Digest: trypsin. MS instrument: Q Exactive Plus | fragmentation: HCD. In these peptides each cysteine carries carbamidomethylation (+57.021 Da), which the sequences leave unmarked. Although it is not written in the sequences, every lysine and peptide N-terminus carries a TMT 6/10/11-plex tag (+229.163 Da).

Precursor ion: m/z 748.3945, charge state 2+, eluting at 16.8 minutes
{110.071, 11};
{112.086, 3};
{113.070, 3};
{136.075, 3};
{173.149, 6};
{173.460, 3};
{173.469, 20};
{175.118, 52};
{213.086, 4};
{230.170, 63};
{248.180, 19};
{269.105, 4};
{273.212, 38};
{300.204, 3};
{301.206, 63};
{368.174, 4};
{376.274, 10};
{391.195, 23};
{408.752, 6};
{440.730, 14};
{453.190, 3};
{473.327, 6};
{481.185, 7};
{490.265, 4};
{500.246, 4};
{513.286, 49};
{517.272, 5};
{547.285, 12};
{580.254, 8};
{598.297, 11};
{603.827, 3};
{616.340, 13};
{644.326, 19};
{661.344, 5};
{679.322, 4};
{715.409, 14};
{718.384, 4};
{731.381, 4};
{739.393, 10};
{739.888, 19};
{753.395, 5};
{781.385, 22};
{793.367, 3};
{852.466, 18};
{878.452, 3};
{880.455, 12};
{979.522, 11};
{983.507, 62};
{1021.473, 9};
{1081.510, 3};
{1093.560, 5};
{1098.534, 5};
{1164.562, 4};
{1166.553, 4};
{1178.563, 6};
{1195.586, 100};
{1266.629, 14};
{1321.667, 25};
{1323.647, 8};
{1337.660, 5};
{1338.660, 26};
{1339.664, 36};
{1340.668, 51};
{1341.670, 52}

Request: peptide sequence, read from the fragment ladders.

From precursor m/z 748.3945 and charge 2+, the neutral mass comes to 1494.774 Da.

Beginning at water plus a proton (19.018), read the y ions from the C-terminus:
y1 175.118: +156.100 = R
y 517.272: +342.154 = unidentified residues
y 616.340: +99.068 = V
y 715.409: +99.069 = V
y 852.466: +137.057 = H
y 983.507: +131.041 = M
y 1098.534: +115.027 = D
y 1195.586: +97.052 = P
Between the last y ion and the whole peptide (MH+): 300.20 = A with the terminal +229.16

Take a proton (1.007) as the start and read the b series from the N-terminus:
b1 301.206: +300.199 = A with the terminal +229.16
b3 513.286: +212.080 = maybe D + P; order not shown
b4 644.326: +131.040 = M
b5 781.385: +137.059 = H
b6 880.455: +99.070 = V
b7 979.522: +99.067 = V
b8 1093.560: +114.038 = N
b10 1321.667: +228.107 = maybe D + L/I, or E + V, or M + P; order not shown
Last b -> MH+ - H2O (whole peptide): 156.10 = R

These steps get as far as APDMHVVN(228.107 Da)R, leaving the gaps open.

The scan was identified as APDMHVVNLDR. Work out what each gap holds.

- LD: calculated 228.111, observed 228.107
The peptide's calculated mass is 1494.782 Da.

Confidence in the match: 99%
Ion assignments: [(175.12, "y1 +R"), (517.27, "y4 +NLD"), (616.34, "y5 +V"), (715.41, "y6 +V"), (852.47, "y7 +H"), (983.51, "y8 +M"), (1098.53, "y9 +D"), (1195.59, "y10 +P"), (598.30, "y10²⁺"), (301.21, "b1 +A"), (513.29, "b3 +PD"), (644.33, "b4 +M"), (781.39, "b5 +H"), (391.20, "b5²⁺"), (880.46, "b6 +V"), (440.73, "b6²⁺"), (979.52, "b7 +V"), (490.27, "b7²⁺"), (1093.56, "b8 +N"), (547.29, "b8²⁺"), (603.83, "b9²⁺ +L"), (1321.67, "b10 +D"), (661.34, "b10²⁺"), (500.25, "y4-NH3"), (1081.51, "y9-NH3"), (1178.56, "y10-NH3"), (273.21, "a1"), (753.40, "a5"), (739.39, "precursor-H2O²⁺"), (739.89, "precursor-NH3²⁺"), (213.09, "PD internal"), (269.11, "MH internal"), (368.17, "MHV internal"), (481.19, "PDMH internal"), (580.25, "PDMHV internal"), (679.32, "PDMHVV internal"), (110.07, "imm. H"), (112.09, "imm. R-NH3"), (230.17, "whole tag")]